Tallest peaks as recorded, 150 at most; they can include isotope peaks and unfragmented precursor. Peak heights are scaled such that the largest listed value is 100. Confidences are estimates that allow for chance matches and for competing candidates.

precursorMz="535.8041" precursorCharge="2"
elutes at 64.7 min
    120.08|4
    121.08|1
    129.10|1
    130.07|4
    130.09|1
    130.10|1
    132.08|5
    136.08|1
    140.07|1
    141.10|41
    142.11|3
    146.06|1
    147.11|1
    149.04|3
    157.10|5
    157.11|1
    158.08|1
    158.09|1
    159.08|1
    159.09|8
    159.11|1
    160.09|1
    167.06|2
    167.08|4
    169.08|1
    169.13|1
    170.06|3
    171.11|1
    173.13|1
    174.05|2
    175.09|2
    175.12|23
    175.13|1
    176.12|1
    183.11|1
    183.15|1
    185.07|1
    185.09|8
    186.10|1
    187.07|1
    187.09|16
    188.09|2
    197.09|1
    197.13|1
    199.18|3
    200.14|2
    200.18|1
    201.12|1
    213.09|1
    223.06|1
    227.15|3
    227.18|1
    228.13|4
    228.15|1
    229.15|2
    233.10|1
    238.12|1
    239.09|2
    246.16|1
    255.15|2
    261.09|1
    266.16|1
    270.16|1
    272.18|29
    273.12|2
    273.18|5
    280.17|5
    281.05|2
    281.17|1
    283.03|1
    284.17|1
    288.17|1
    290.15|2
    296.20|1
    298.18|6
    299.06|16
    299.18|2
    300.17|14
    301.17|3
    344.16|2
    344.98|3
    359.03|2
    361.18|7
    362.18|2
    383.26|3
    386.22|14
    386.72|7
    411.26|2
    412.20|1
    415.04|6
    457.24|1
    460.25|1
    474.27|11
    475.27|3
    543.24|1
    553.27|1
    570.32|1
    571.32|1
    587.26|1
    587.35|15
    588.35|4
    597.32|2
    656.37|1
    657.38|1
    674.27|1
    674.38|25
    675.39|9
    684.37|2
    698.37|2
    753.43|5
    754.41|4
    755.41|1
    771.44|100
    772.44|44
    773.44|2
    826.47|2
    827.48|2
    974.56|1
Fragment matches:
y1 +R: 175.12
y2 +D: 290.15
y3 +A: 361.18
y4 +L: 474.27
y5 +L: 587.35
y6 +S: 674.38
y7 +P: 771.44
y7^2: 386.22
b2 +LW: 300.17
y1-H2O: 157.11
y1-NH3: 158.09
y2-NH3: 273.12
y3-NH3: 344.16
y4-NH3: 457.24
y5-NH3: 570.32
y6-H2O: 656.37
y7-H2O: 753.43
y7-NH3: 754.41
a2: 272.18
internal PS-CO: 157.10
internal AD-CO: 159.08
internal PS-H2O: 167.08
internal SL-CO: 173.13
internal SL-H2O: 183.11
internal PS: 185.09
internal AD: 187.07
internal LL-CO: 199.18
internal SL: 201.12
internal LL: 227.18
internal PSL-H2O: 280.17
internal PSL: 298.18
internal PSLL: 411.26
internal PSLLAD: 597.32
Imm-W: 159.09
Imm-W+i: 160.09
y1+i: 176.12
internal PS+i: 186.10
internal LL-CO+i: 200.18
a2+i: 273.18
internal PSL-H2O+i: 281.17
internal PSL+i: 299.18
b2+i: 301.17
y3+i: 362.18
y7^2+i: 386.72
y4+i: 475.27
y5+i: 588.35
y6-H2O+i: 657.38
y6+i: 675.39
y7-NH3+i: 755.41
y7+i: 772.44
y7+2i: 773.44
Interpretation: LWPSLLADR (prob. 99%)
PTMs: none
Calculated monoisotopic mass: 1069.5920 Da
Share of listed intensity explained: 70%
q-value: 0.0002
Protein: Menaquinone reductase (menJ, P9WNY9)
Protein positions: 325-333
Organism: Mycobacterium tuberculosis

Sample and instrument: The sample originates from Mycobacterium tuberculosis TBR27. Proteins were digested with trypsin. The spectra were recorded on Q Exactive.